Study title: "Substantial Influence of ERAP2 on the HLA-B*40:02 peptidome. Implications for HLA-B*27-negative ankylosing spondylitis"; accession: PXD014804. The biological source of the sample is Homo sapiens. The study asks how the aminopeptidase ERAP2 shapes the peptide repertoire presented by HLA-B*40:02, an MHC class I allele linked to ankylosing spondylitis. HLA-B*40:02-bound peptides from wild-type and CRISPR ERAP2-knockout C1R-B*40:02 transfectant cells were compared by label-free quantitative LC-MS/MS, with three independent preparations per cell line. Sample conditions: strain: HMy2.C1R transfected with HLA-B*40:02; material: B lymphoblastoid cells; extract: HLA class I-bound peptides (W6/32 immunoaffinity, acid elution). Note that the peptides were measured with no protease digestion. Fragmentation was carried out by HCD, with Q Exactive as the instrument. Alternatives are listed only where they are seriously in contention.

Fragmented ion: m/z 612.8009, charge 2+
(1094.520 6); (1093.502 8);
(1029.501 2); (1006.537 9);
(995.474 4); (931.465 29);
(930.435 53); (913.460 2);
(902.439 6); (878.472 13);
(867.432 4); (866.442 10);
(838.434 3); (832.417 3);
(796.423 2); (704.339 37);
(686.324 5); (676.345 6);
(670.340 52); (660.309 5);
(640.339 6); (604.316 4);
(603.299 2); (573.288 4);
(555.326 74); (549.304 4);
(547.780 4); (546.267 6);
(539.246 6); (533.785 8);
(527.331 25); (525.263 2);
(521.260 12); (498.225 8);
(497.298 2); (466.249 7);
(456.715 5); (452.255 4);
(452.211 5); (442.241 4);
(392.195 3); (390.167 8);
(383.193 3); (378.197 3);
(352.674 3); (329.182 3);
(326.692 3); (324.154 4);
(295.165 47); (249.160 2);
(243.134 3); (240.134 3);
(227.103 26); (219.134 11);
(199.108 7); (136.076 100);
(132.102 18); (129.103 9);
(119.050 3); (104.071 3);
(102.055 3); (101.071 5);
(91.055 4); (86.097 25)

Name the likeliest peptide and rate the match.
* REIM[Oxidation]GTPEYL (prob. 99%)

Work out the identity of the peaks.
* 86.097 = immonium L/I
* 102.055 = immonium E
* 132.102 = y1
* 136.076 = immonium Y
* 199.108 = int(TP)
* 227.103 = int(PE)
* 243.134 = int(EI)
* 295.165 = y2
* 352.674 = b6++
* 390.167 = int(EIM[Oxidation])
* 392.195 = b7-H2O++
* 456.715 = b8-H2O++
* 521.260 = y4
* 546.267 = b4
* 603.299 = b5
* 640.339 = b6-CH4SO
* 676.345 = a6
* 686.324 = b6-H2O
* 704.339 = b6
* 866.442 = b8-CH4SO
* 902.439 = a8
* 930.435 = b8
* 1029.501 = b9-CH4SO
* 1093.502 = b9